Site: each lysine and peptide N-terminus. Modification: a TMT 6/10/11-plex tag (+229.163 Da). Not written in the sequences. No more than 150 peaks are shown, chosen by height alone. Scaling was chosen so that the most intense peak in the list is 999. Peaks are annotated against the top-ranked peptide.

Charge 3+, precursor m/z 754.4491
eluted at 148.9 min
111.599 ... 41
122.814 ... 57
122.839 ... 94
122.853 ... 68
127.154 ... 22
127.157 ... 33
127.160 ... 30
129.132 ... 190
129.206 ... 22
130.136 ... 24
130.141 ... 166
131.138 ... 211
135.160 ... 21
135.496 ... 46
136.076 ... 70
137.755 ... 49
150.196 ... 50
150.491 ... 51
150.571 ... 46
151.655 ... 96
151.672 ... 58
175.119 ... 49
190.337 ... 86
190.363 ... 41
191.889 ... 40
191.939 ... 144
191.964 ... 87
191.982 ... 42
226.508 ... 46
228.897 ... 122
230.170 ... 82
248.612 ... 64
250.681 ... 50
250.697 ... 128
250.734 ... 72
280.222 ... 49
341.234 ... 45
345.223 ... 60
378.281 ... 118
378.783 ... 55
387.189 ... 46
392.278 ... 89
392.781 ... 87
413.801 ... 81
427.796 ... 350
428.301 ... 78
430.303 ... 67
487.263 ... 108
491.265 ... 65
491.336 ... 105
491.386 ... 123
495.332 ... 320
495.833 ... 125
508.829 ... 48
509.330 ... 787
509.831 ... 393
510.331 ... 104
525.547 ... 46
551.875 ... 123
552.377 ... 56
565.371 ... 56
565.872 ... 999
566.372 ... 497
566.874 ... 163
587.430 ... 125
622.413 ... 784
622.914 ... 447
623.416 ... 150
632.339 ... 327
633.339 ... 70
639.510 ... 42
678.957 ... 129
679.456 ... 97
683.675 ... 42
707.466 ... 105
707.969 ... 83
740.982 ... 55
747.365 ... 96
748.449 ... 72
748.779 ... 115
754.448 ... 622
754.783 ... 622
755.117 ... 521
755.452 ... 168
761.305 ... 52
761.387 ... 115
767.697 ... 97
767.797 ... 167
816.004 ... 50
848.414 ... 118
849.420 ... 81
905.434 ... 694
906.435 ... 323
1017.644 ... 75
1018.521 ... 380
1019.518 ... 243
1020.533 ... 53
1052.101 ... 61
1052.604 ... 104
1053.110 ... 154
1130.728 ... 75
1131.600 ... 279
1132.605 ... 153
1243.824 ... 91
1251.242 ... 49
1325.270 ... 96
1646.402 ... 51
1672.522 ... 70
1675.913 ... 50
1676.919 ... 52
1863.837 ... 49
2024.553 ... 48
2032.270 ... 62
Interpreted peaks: 175.12 is y1; 345.22 is y3; 632.34 is y6; 747.37 is y7; 848.41 is y8; 905.43 is y9; 1018.52 is y10; 1131.60 is y11; 587.43 is b1; 392.28 is b3^2; 427.80 is b4^2; 1017.64 is b5; 509.33 is b5^2; 1130.73 is b6; 565.87 is b6^2; 1243.82 is b7; 622.41 is b7^2; 678.96 is b8^2; 707.47 is b9^2; 748.45 is precursor-H2O^3; 748.78 is precursor-NH3^3; 754.45 is precursor^3; 387.19 is internal LGTD; 136.08 is immonium Y; 230.17 is whole tag; 129.13 is reporter ion; 130.14 is reporter ion; 130.14 is reporter ion; 131.14 is reporter ion; 392.78 is b3^2 iso1; 428.30 is b4^2 iso1; 509.83 is b5^2 iso1; 510.33 is b5^2 iso2; 566.37 is b6^2 iso1; 566.87 is b6^2 iso2; 622.91 is b7^2 iso1; 623.42 is b7^2 iso2; 633.34 is y6 iso1; 679.46 is b8^2 iso1; 707.97 is b9^2 iso1; 754.78 is precursor^3 iso1; 755.12 is precursor^3 iso2; 755.45 is precursor^3 iso3; 849.42 is y8 iso1; 906.44 is y9 iso1; 1019.52 is y10 iso1; 1132.61 is y11 iso1
Suggested sequence: KPVAYLLLGTDTGELGR
ID confidence: 99%
Calculated monoisotopic mass: 2260.3197 Da

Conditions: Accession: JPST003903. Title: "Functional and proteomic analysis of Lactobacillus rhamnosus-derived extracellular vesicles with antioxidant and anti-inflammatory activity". The analysed material came from Lacticaseibacillus rhamnosus. Experimental condition: strain: BS-Pro-8 (KCTC 15876BP); material: bacterial vesicles (extracellular vesicles and cell-derived vesicles, pooled); method: TMT 6-plex, nano-LC C18, Orbitrap Exploris 480; tmt channels: extracellular vesicles and cell-derived vesicles. Proteolysis was carried out with trypsin. Fragmentation mode: HCD.